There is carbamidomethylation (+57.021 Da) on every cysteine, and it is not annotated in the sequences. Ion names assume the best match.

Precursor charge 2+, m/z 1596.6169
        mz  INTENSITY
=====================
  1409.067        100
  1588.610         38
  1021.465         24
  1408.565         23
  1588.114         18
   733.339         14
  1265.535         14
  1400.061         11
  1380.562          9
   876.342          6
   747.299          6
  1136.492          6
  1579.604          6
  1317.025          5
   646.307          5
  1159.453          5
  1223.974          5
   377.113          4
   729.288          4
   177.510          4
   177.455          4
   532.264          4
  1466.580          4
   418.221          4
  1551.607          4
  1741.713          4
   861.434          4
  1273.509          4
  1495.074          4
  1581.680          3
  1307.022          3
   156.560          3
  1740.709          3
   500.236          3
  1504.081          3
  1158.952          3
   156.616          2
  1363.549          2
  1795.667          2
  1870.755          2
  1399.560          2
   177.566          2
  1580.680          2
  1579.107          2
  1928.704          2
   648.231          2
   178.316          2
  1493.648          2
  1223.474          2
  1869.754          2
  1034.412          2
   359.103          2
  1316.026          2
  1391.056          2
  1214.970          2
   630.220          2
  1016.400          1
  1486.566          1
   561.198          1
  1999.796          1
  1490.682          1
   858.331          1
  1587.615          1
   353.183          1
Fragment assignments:
359.103  b3-18
377.113  b3
418.221  y3
500.236  internal-PSSVE
532.264  y4
561.198  b5
630.220  b6-18
646.307  y5
648.231  b6
729.288  b7-18
733.339  y6
747.299  b7
858.331  b8-18
861.434  y7
876.342  b8
1016.400  b10-18
1021.465  y8
1034.412  b10
1136.492  y9
1158.952  y19(2+)
1159.453  y19(2+) M+1
1214.970  y20-17(2+)
1223.474  y20(2+)
1223.974  y20(2+) M+1
1265.535  y10
1380.562  y11
1399.560  y24-18(2+)
1400.061  y24-17(2+)
1408.565  y24(2+)
1493.648  y12
1580.680  y13
1581.680  y13 M+1
1587.615  prec-18(2+)
1588.114  prec-17(2+)
1588.610  prec-17(2+) M+1
1740.709  y14
1741.713  y14 M+1
1869.754  y15
1870.755  y15 M+1
Match: CTDPSSVEGTCEECSIDEDCKSNNGRW (99%)
PTMs: only the fixed ones | Calculated monoisotopic mass: 3191.2172 Da | Error: +0.6 ppm | Share of listed intensity explained: 59% | From protein: Uromodulin (UMOD, P07911) | Location: 287-313 | Taxon: Homo sapiens

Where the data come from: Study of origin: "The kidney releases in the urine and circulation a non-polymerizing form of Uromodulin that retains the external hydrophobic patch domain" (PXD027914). Organism(s): Homo sapiens. The sample: method: Orbitrap Fusion Lumos, chymotrypsin digest, EThcD. Cleaved with chymotrypsin. Dissociation method: HCD.